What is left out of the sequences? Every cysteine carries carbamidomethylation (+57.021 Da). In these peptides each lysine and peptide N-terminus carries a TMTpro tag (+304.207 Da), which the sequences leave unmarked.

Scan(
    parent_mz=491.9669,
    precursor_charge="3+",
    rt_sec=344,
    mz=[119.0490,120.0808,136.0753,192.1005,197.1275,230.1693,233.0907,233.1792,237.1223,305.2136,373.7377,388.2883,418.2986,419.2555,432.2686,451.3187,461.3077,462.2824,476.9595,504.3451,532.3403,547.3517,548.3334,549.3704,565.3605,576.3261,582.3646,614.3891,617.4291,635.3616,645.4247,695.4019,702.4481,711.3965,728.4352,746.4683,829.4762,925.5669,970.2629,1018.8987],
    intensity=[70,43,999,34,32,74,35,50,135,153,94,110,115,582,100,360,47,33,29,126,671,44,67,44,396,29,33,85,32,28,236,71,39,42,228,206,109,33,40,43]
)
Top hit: NILTYNK (almost certain, 99%)
Mods: only the fixed ones
Molecular formula: C55[13C]14H114N12[15N]4O18
Theoretical neutral mass: 1472.8848 Da
Mass error: -4.0 ppm
Cleavages seen: 6 of 6
Taxon: Homo sapiens
Neutral mass: 1472.879 Da
Ions assigned: 136.0753 is immonium Y | 305.2136 is tag ion | 419.2555 is b1 | 451.3187 is y1 | 504.3451 is a2 | 532.3403 is b2 | 547.3517 is y2-H2O | 548.3334 is y2-NH3 | 565.3605 is y2 | 617.4291 is a3 | 645.4247 is b3 | 711.3965 is y3-NH3 | 746.4683 is b4 | 829.4762 is y4

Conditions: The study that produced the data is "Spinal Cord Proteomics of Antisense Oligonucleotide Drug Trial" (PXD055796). Taxonomy: Homo sapiens. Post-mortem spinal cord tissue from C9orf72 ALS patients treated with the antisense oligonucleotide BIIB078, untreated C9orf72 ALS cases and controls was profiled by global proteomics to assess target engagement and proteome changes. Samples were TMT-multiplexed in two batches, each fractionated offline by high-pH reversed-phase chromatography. The sample: run type: fraction series; material: spinal cord tissue; extract: high-pH reversed-phase peptide fraction; fraction: 24. The protease used was trypsin. For these measurements the instrument was Orbitrap Astral and fragmentation was done by HCD.